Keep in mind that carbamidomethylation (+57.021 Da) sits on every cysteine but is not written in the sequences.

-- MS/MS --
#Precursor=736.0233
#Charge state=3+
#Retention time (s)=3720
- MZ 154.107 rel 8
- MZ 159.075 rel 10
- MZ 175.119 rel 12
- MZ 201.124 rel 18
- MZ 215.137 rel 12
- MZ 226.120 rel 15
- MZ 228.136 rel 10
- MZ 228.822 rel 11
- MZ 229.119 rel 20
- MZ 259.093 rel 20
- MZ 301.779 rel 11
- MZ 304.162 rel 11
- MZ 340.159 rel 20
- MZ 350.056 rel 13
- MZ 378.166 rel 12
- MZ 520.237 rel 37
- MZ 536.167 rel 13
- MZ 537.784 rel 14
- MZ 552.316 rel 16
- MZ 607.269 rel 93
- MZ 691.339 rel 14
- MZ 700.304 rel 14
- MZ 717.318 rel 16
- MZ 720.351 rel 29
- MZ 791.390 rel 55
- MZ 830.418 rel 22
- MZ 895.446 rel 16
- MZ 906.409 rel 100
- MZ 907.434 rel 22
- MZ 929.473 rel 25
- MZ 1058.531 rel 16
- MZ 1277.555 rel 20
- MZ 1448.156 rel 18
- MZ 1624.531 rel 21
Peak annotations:
- y1, 175.119
- internal LS, 201.124
- internal PQ, 226.120
- internal NL, 228.136
- internal VE, 229.119
- internal EE, 259.093
- y2, 304.162
- internal PQN, 340.159
- b3, 378.166
- y4, 520.237
- internal PQNLV, 552.316
- y5, 607.269
- b6, 717.318
- y6, 720.351
- y7, 791.390
- y8, 906.409
- b8, 929.473
Leading candidate: VYDPQNLVEEIDALSSEER
Match confidence: firm
Modified residues: none
Molecular formula: C94H148N24O37
Calculated mass: 2205.0437 Da
Precursor error: +2.0 ppm
Intensity explained: 67%
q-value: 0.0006
Protein: HRDC domain protein (HMP0721_1023, E6MG90)
Position in protein: 266-284
Order not shown by the fragments: V1-D3, P4-N6, L7-V8, E9-I11, S16-E17

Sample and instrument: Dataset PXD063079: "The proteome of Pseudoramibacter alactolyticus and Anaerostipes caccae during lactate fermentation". The study covers Anaerostipes caccae and Pseudoramibacter alactolyticus. Experimental condition: material: cells; time: mid-exponential phase. Proteins were cut into peptides with trypsin. The measurements used Q Exactive as the mass spectrometer and HCD for fragmentation.